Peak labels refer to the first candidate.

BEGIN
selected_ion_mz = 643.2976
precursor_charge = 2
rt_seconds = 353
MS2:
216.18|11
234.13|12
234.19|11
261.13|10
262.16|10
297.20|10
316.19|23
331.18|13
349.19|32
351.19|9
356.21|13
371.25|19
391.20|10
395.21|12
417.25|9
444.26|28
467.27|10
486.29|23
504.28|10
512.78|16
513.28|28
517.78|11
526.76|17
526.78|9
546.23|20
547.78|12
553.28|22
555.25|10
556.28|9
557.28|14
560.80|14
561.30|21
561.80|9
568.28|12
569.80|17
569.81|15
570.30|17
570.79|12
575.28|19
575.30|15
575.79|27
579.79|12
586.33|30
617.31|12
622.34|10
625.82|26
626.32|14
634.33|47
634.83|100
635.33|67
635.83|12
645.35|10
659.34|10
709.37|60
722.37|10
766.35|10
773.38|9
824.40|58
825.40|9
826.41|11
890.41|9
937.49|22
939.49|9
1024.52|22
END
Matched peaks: 371.25 (y(3)), 622.34 (y(5)), 709.37 (y(6)), 824.40 (y(7)), 937.49 (y(8)), 1024.52 (y(9)), 512.78 (y(9)(2+)), 569.80 (y(10)(2+)), 262.16 (b(2)), 349.19 (b(3)), 216.18 (y(2)-H2O), 467.27 (y(4)-H2O), 331.18 (b(3)-H2O), 444.26 (b(4)-H2O), 234.13 (y(2) or a(2)), 634.33 (p-H2O(2+)), 825.40 (y(7) 13C)
Leading candidate: FNSIDSHNHSK
Conf.: secure, 99%
Alternatives: nothing close
PTMs: none; Chemical formula: C54H80N18O19; Monoisotopic mass: 1284.5847 Da; Precursor error: -3.2 ppm; Source protein: Calcium-transporting ATPase 2 (PMC1, P38929); Taxon: Saccharomyces cerevisiae; Stretches of unproven order: H7-N8, H9-K11

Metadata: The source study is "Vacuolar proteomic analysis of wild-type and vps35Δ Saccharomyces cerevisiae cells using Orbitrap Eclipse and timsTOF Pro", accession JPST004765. The analysed material came from Saccharomyces cerevisiae. Recorded for this sample: strain: BY4741; material: isolated vacuoles; genotype: vps35 deletion; time: stationary phase. Protease for the digest: trypsin. Fragments were measured at unit resolution, so match them within 0.5 m/z.